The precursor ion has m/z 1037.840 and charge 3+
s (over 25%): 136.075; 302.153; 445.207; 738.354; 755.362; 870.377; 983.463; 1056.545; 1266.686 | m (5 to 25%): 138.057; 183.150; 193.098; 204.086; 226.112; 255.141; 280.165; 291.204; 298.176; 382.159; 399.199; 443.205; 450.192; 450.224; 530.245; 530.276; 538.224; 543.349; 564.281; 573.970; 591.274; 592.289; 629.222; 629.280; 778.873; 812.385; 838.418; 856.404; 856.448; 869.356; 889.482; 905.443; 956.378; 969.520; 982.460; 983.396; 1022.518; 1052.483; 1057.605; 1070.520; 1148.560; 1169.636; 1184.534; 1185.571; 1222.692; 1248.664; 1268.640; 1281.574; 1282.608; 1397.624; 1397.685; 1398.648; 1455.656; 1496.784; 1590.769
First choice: (+144.10)-GQDFYDISNVDGYNLPLSITPQGGSGPR (0.99)
Chemical formula: C134[13C]3H207N36[15N]O46 | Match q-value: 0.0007 | Neutral mass: 3110.498 Da
Ion assignments: Imm-Y = 136.075 | y2-NH3 = 255.141 | PLS-H2O internal = 280.165 | PLS internal = 298.176 | y4-NH3 = 399.199 | b3 = 445.207 | y6 = 530.276 | b4 = 592.289 | y8-NH3 = 738.354 | b5 = 755.362 | y9-H2O = 838.418 | y9 = 856.448 | b6 = 870.377 | y10 = 969.520 | b7 = 983.463 | b8-H2O = 1052.483 | y11 = 1056.545 | b8 = 1070.520 | y12 = 1169.636 | b9 = 1184.534 | y13-H2O = 1248.664 | y13 = 1266.686 | b11 = 1398.648 | b12 = 1455.656

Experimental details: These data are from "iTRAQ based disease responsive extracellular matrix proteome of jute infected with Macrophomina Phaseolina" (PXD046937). The sample was taken from Corchorus olitorius. The study asks how the extracellular matrix (cell wall) proteome of jute seedlings changes over time after infection with the stem rot fungus Macrophomina phaseolina. An uninfected control and samples taken at 24, 48 and 96 hours post infection were labelled with iTRAQ 4-plex, pooled, split by SCX into eight fractions and analysed by LC-MS/MS, with four biological replicates described. Conditions of this sample: run type: fraction series; material: seedling extracellular matrix; extract: CaCl2-extracted cell wall proteins; itraq mix: uninfected control (114), Macrophomina phaseolina infected 24 h (115), 48 h (116), 96 h (117); fraction: SCX fraction 6. The sample was digested using trypsin. The peptides were measured on TripleTOF 6600.